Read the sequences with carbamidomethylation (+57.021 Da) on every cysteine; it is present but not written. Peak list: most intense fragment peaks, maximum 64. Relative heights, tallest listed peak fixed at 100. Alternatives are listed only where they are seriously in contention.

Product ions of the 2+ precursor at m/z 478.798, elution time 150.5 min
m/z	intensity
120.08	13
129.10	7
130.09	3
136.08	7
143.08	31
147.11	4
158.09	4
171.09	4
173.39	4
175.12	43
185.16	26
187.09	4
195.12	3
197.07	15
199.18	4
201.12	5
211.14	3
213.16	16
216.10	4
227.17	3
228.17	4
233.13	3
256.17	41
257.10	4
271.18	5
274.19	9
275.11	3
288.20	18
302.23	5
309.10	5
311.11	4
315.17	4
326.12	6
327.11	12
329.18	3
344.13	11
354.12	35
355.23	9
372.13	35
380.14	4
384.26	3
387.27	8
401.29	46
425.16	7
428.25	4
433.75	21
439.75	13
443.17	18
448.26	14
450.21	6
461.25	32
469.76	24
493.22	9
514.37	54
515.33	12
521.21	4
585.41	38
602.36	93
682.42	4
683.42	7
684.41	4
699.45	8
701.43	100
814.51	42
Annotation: 175.12 -> y1 +R | 274.19 -> y2 +V | 387.27 -> y3 +L | 515.33 -> y4 +Q | 602.36 -> y5 +S | 701.43 -> y6 +V | 814.51 -> y7 +I | 143.08 -> b1 +(+43.01)-V | 256.17 -> b2 +I | 355.23 -> b3 +V | 158.09 -> y1-NH3 | 683.42 -> y6-H2O | 684.41 -> y6-NH3 | 228.17 -> a2 | 185.16 -> int(IV-CO) | 213.16 -> int(IV) | 216.10 -> int(SQ) | 315.17 -> int(VSQ) | 329.18 -> int(SQL) | 428.25 -> int(IVSQ)
Call: (+43.01)-VIVSQLVR
Conf.: 75%
Precursor neutral mass: 955.581 Da

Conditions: Sample details: organism: human gut microbiota; material: fecal microbes (stool). Cleavage enzyme: trypsin. Spectra were recorded on Orbitrap Fusion using HCD fragmentation.